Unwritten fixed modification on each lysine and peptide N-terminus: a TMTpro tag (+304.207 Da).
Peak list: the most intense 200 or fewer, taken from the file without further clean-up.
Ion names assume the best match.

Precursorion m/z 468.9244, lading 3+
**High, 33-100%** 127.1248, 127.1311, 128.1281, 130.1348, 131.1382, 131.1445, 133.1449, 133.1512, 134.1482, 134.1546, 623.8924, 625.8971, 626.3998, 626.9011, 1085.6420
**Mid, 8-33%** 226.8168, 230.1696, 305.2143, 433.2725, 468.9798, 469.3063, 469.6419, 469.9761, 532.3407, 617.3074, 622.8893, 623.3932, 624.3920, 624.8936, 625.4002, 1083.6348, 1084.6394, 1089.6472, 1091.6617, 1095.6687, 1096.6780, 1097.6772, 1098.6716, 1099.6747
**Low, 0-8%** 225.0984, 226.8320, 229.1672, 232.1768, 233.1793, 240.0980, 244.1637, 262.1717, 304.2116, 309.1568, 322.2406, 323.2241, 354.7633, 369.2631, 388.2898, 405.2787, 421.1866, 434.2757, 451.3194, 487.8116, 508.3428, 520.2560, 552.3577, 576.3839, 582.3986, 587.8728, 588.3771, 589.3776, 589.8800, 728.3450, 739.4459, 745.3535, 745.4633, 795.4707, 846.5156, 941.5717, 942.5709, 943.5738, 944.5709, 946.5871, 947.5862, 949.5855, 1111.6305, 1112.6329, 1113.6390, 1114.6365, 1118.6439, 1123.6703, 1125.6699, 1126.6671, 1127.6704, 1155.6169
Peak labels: 421.1866 = y3 +MDR, 520.2560 = y4 +V, 617.3074 = y5 +P, 309.1568 = y5^2, 433.2725 = b1 +Q, 532.3407 = b2 +V, 728.3450 = y6-17, 405.2787 = a1, 305.2143 = whole tag, 127.1248 = tag reporter, 127.1311 = tag reporter, 128.1281 = tag reporter, 130.1348 = tag reporter, 131.1382 = tag reporter, 131.1445 = tag reporter, 133.1449 = tag reporter, 133.1512 = tag reporter, 134.1482 = tag reporter, 134.1546 = tag reporter, 434.2757 = b1 iso1
Sequences that fit:
1. QVQQPVMDR (99%)
PTMs: only the fixed ones
Formula: C53[13C]7H102N16[15N]2O18S
Calculated mass: 1403.7516 Da
Measured neutral mass: 1403.751 Da

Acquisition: Digested with trypsin. The peptides were measured on Orbitrap Fusion Lumos.